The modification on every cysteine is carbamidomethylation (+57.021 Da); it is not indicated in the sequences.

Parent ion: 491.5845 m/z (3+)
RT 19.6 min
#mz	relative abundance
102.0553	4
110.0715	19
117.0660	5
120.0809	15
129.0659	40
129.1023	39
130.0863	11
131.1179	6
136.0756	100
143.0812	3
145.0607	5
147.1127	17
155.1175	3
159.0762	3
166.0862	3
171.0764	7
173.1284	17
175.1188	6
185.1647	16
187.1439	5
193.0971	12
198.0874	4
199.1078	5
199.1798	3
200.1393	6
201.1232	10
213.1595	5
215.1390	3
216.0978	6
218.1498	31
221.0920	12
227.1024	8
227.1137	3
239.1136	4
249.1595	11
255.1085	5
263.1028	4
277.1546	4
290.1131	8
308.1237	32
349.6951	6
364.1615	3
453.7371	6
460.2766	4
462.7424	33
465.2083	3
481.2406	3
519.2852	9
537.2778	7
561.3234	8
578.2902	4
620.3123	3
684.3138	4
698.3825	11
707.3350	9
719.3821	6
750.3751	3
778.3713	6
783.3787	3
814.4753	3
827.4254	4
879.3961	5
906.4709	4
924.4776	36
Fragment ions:
- 147.1127: y1
- 218.1498: y2
- 460.2766: y4
- 561.3234: y5
- 698.3825: y6
- 349.6951: y6 2+
- 827.4254: y7
- 924.4776: y8
- 462.7424: y8 2+
- 519.2852: y9 2+
- 129.0659: b2
- 216.0978: b3
- 129.1023: y1-H2O
- 130.0863: y1-NH3
- 200.1393: y2-H2O
- 201.1232: y2-NH3
- 906.4709: y8-H2O
- 453.7371: y8-H2O 2+
- 198.0874: b3-H2O
- 255.1085: b4-H2O
- 117.0660: internal-SG-CO
- 145.0607: internal-SG
- 159.0762: internal-AS
- 187.1439: internal-TL-CO
- 193.0971: internal-GY-CO
- 199.1078: internal-PE-CO
- 215.1390: internal-TL
- 221.0920: internal-GY
- 227.1024: internal-PE
- 239.1136: internal-HT
- 249.1595: internal-YL-CO
- 277.1546: internal-YL
- 290.1131: internal-SGY-H2O
- 308.1237: internal-SGY
- 364.1615: internal-PEH
- 465.2083: internal-PEHT
- 481.2406: internal-EHTL
- 578.2902: internal-PEHTL
- 707.3350: internal-PEHTLE
- 102.0553: Imm-E
- 110.0715: Imm-H
- 136.0756: Imm-Y
Assignment: GASGYLPEHTLEAK
Estimated confidence: firm, 99%
Modifications: none; Elemental formula: C65H101N17O22; Theoretical neutral mass: 1471.7307 Da; Mass error: +0.7 ppm; Intensity explained: 81%; Bond coverage: 10 of 13; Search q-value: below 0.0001; Protein: glycerophosphodiester phosphodiesterase (glpQ, B6EMY9); Location: 30-43

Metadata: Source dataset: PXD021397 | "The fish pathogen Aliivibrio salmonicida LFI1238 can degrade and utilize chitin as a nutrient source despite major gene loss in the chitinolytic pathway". Sample source (organism): Aliivibrio salmonicida LFI1238. Recorded for this sample: strain: LFI1238; medium: minimal medium with 1% beta-chitin as sole carbon source; time: mid-exponential phase. Cleavage enzyme: trypsin. MS/MS on Q Exactive, fragmentation by HCD.